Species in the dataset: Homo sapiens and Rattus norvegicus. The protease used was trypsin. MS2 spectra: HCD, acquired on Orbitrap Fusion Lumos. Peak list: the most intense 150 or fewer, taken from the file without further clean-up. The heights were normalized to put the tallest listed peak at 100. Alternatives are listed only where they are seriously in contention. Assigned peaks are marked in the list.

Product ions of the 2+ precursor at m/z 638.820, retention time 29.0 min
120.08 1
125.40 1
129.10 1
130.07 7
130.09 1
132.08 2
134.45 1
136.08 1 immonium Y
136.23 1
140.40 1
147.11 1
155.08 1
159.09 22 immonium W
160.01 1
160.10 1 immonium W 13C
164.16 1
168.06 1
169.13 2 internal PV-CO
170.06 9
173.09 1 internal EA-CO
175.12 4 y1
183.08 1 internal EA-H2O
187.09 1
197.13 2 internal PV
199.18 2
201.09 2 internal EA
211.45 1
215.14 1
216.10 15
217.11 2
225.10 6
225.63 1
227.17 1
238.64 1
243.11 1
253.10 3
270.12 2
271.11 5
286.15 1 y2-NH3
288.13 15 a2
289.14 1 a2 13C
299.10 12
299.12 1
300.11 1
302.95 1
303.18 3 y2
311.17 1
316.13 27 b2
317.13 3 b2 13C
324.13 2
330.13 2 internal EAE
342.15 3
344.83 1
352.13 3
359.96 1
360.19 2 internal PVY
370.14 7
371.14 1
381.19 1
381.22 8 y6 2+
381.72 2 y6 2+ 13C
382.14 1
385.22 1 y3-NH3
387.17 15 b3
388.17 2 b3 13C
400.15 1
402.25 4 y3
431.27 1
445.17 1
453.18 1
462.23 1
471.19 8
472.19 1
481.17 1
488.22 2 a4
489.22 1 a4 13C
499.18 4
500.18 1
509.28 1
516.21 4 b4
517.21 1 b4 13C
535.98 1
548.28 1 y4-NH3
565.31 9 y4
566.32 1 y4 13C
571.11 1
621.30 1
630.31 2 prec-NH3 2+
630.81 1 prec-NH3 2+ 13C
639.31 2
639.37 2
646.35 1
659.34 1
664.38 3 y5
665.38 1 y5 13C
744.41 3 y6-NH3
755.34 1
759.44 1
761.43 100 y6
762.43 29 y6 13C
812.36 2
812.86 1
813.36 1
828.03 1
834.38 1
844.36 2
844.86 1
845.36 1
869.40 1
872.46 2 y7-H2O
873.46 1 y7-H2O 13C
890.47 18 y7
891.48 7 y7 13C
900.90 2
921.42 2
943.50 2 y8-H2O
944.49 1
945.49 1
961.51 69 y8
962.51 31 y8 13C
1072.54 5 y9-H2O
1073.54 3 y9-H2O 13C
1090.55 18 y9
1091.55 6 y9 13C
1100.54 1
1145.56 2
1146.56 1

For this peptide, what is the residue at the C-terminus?
It is arginine (R).

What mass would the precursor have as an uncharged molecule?
1275.625 Da, from (m/z − 1.00728) × 2.

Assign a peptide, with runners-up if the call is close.
WEAEPVYVQR, probability 99%

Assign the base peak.
Identity of m/z 761.43: y6 - the last 6 residues (PVYVQR), charge 1+.

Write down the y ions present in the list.
y1, y2, y3, y4, y5, y6, y7, y8 and y9.

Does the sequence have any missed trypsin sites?
Missed sites: 0.